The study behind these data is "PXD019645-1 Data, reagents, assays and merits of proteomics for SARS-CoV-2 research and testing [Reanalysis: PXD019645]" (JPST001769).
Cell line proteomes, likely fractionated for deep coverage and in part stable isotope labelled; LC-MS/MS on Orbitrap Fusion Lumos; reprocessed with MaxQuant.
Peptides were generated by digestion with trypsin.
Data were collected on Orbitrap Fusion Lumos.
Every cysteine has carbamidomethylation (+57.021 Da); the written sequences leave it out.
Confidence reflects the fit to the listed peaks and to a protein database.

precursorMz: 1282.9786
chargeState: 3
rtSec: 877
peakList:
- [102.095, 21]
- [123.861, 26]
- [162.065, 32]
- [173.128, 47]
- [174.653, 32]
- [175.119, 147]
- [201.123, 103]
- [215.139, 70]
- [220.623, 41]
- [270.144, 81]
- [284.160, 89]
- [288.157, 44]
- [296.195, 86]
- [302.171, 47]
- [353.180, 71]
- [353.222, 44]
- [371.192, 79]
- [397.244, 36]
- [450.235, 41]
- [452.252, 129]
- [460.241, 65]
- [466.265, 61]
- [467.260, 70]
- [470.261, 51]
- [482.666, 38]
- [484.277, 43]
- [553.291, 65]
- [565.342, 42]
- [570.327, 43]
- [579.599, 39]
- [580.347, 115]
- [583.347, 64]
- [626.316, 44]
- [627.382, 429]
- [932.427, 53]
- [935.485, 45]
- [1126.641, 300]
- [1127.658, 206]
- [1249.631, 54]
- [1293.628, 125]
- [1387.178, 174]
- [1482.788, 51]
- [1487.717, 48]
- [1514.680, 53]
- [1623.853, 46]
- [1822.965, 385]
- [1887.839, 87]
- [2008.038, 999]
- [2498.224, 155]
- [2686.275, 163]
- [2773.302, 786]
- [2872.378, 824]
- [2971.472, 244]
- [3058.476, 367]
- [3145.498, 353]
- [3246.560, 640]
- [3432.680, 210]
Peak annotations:
- 175.119: y1
- 627.382: y5
- 1126.641: y10
- 1482.788: y14
- 1822.965: y17
- 2008.038: y19
- 2498.224: y24
- 1249.631: y24²⁺
- 2686.275: y26
- 2773.302: y27
- 1387.178: y27²⁺
- 2872.378: y28
- 2971.472: y29
- 3058.476: y30
- 3145.498: y31
- 3246.560: y32
- 3432.680: y34
- 201.123: b2
- 296.195: b3-H2O
- 397.244: b4-H2O
- 484.277: b5-H2O
- 583.347: b6-H2O
- 173.128: a2
- 215.139: internal IT
- 270.144: internal TSV-H2O
- 284.160: internal SIT-H2O
- 288.157: internal TSV
- 302.171: internal SIT
Candidate: LSITSVTSSVVSTSSNSSDNAPSRPGSDGSILEPLLER
How sure: 0.90
Next best: nothing close
Modifications: none
Precursor mass error: +0.2 ppm
Matched intensity: 79%
Observed mass: 3845.914 Da